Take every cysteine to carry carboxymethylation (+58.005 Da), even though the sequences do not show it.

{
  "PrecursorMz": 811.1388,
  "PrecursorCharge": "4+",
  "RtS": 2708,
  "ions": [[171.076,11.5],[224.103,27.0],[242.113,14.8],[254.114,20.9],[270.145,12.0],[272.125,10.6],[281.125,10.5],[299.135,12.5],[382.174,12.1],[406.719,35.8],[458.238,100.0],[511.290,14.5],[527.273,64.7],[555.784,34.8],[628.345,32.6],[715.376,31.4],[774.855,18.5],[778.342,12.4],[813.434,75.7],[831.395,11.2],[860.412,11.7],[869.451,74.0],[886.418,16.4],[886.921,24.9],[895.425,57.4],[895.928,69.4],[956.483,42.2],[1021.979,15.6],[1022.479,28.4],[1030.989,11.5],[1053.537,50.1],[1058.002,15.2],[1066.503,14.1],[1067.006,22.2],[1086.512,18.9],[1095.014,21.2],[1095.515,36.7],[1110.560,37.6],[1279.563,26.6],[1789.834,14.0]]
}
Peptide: GPSGP(ox)P(ox)GPDGNKGEP(ox)GVLGAP(ox)GTAGPSGPSGLPGER
Probability correct: 0.20
Lower-ranked matches: GPSGPP(ox)GP(ox)DGNKGEP(ox)GVLGAP(ox)GTAGPSGPSGLPGER [0.20]
The fragments leave the site open.
Peak assignments (top candidate):
458.24,y4
869.45,y9
895.93,b20++ isotope
527.27,y11++
895.43,b20++
1053.54,y11
956.48,y10
1110.56,y12
1095.52,b25++ isotope
406.72,y8++
555.78,y12++
628.35,y6
715.38,y7
1022.48,b23-NH3++
224.10,b3-H2O
1279.56,b14
886.92,b20-H2O++ isotope
1067.01,b24++ isotope
1095.01,b25++
254.11,P(ox)GT-H2O internal
774.86,b17++
886.42,b20-H2O++
1021.98,b23-H2O++
242.11,b3
511.29,P(ox)GVLGA internal
1066.50,b24++
1789.83,b20
299.14,b4
270.15,P(ox)GV internal
171.08,GP(ox) internal
1030.99,b23++
831.40,b18++
272.13,P(ox)GT internal
281.13,b4-H2O

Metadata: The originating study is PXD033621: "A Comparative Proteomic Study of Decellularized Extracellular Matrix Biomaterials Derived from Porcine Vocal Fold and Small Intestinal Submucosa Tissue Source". Sample species: Sus scrofa. Recorded for this sample: material: vocal fold; treatment: decellularized. Proteolysis was carried out with trypsin. The spectra were recorded on Orbitrap Fusion.